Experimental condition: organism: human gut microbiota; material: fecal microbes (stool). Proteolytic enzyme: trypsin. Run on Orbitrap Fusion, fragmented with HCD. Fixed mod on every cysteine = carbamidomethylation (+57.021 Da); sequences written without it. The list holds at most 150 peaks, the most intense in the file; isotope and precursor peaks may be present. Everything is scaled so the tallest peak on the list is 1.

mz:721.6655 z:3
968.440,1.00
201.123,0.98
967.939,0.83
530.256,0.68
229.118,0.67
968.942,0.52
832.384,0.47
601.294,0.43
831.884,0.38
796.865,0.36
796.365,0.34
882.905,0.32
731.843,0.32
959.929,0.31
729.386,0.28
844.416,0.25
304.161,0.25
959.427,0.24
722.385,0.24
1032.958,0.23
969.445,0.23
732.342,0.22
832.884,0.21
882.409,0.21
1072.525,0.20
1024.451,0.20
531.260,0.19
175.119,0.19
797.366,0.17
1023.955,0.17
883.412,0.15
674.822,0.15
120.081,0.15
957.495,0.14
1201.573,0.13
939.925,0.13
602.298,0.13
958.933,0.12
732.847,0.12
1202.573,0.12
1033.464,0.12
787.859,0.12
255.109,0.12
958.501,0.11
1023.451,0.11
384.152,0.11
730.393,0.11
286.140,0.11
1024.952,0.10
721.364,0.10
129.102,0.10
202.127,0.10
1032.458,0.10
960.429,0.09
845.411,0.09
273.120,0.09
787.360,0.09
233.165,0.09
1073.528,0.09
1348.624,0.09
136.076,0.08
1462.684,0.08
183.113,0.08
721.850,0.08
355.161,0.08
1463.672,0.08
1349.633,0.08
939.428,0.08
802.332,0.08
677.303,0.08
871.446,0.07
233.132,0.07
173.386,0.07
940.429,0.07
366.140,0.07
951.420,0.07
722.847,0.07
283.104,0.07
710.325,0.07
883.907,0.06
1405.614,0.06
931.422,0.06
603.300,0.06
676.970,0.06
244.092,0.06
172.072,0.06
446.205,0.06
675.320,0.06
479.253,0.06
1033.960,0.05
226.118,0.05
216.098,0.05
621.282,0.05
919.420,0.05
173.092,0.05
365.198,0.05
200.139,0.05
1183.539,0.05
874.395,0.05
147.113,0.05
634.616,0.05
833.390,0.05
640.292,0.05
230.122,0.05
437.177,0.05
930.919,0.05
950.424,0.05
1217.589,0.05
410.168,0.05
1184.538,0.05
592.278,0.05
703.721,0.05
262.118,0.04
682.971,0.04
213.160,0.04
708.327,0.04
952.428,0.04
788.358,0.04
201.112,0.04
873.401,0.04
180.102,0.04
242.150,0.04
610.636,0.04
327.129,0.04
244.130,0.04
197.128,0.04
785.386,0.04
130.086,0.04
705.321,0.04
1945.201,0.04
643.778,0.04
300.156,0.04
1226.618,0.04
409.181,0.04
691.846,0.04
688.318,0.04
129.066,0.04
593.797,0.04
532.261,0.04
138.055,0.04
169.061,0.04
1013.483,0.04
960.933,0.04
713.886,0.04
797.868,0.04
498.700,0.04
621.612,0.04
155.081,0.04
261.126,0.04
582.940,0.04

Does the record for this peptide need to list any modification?
The answer is no.

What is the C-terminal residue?
The residue is arginine (R).

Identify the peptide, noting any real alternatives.
VEGNTAENFEDIDKAPEER
Match confidence: 99%

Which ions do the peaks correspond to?
120.081 is immonium F, 155.081 is int. TA-H2O, 172.072 is int. GN, 173.092 is int. TA, 175.119 is y1, 200.139 is int. KA, 201.123 is a2, 202.127 is a2 iso1, 216.098 is int. NT, 229.118 is b2, 230.122 is b2 iso1, 244.092 is int. EN, 244.130 is int. DK, 255.109 is int. GNT-H2O, 262.118 is int. NF, 273.120 is int. GNT, 286.140 is b3, 304.161 is y2, 365.198 is y6++, 479.253 is y8++, 530.256 is y4, 531.260 is y4 iso1, 532.261 is y4 iso2, 592.278 is y10-H2O++, 601.294 is y5, 602.298 is y5 iso1, 603.300 is y5 iso2, 674.822 is y11++, 675.320 is y11++ iso1, 729.386 is y6, 730.393 is y6 iso1, 731.843 is y12++, 732.342 is y12++ iso1, 732.847 is y12++ iso2, 787.360 is y13-H2O++, 787.859 is y13-NH3++, 788.358 is y13-NH3++ iso1, 796.365 is y13++, 796.865 is y13++ iso1, 797.366 is y13++ iso2, 797.868 is y13++ iso3, 831.884 is y14++, 832.384 is y14++ iso1, 832.884 is y14++ iso2, 833.390 is y14++ iso3, 844.416 is y7, 873.401 is y15-H2O++, 882.409 is y15++, 882.905 is y15++ iso1, 883.412 is y15++ iso2, 883.907 is y15++ iso3, 930.919 is y16-NH3++, 931.422 is y16-NH3++ iso1, 939.428 is y16++, 939.925 is y16++ iso1, 940.429 is y16++ iso2, 957.495 is y8, 958.501 is y8 iso1, 958.933 is y17-H2O++, 959.427 is y17-NH3++, 959.929 is y17-NH3++ iso1, 960.429 is y17-NH3++ iso2, 960.933 is y17-NH3++ iso3, 967.939 is y17++, 968.440 is y17++ iso1, 968.942 is y17++ iso2, 969.445 is y17++ iso3, 1023.451 is y18-H2O++, 1023.955 is y18-NH3++, 1024.451 is y18-NH3++ iso1, 1024.952 is y18-NH3++ iso2, 1032.458 is y18++, 1032.958 is y18++ iso1, 1033.464 is y18++ iso2, 1033.960 is y18++ iso3, 1072.525 is y9, 1073.528 is y9 iso1, 1201.573 is y10, 1202.573 is y10 iso1, 1462.684 is y12

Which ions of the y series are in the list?
y1, y2, y4, y5, y6, y7, y8, y9, y10, y11, y12, y13, y14, y15, y16, y17 and y18.